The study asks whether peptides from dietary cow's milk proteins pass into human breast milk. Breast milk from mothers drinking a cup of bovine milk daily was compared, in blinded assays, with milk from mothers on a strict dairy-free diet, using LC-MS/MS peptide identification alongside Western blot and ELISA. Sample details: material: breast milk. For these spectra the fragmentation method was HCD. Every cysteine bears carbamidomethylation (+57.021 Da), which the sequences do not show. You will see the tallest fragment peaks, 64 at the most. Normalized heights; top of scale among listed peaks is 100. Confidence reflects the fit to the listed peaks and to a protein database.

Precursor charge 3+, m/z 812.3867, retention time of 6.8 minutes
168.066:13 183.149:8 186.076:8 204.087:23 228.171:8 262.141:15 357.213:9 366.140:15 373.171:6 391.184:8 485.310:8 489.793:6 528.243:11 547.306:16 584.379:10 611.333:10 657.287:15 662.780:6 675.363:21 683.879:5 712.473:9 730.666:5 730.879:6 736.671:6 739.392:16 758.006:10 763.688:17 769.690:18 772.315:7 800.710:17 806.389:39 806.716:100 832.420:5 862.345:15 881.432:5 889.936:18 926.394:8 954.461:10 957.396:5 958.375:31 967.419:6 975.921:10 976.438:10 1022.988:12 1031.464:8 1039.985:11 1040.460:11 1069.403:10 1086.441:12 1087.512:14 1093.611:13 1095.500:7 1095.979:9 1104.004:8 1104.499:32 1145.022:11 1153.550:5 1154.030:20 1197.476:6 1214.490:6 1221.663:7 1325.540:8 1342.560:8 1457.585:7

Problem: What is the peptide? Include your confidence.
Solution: KVEKVKHEDQQQGEDEHQ(deam)DK (confidence 99%)

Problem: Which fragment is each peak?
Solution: {"228.17": "b2+", "262.14": "y2+", "357.21": "b3+", "373.17": "y3-H2O+", "391.18": "y3+", "485.31": "b4+", "489.79": "b8++", "528.24": "y4+", "547.31": "b9++", "584.38": "b5+", "611.33": "b10++", "657.29": "y5+", "662.78": "y11-H2O++", "675.36": "b11++", "712.47": "b6+", "730.88": "b12-NH3++", "736.67": "y18+++", "739.39": "b12++", "769.69": "y19+++", "772.32": "y6+", "806.39": "prec-H2O+++", "806.72": "prec-NH3+++", "832.42": "b14++", "862.35": "y14++", "881.43": "b15-NH3++", "889.94": "b15++", "926.39": "y15++", "954.46": "b16++", "958.38": "y8+", "967.42": "y16-NH3++", "975.92": "y16++", "1022.99": "b17++", "1031.46": "y17-NH3++", "1039.99": "y17++", "1069.40": "y9-NH3+", "1086.44": "y9+", "1087.51": "b18++", "1093.61": "b9+", "1095.50": "y18-H2O++", "1095.98": "y18-NH3++", "1104.50": "y18++", "1145.02": "b19++", "1154.03": "y19++", "1197.48": "y10-NH3+", "1214.49": "y10+", "1221.66": "b10+", "1325.54": "y11-NH3+", "1342.56": "y11+", "1457.59": "y12+"}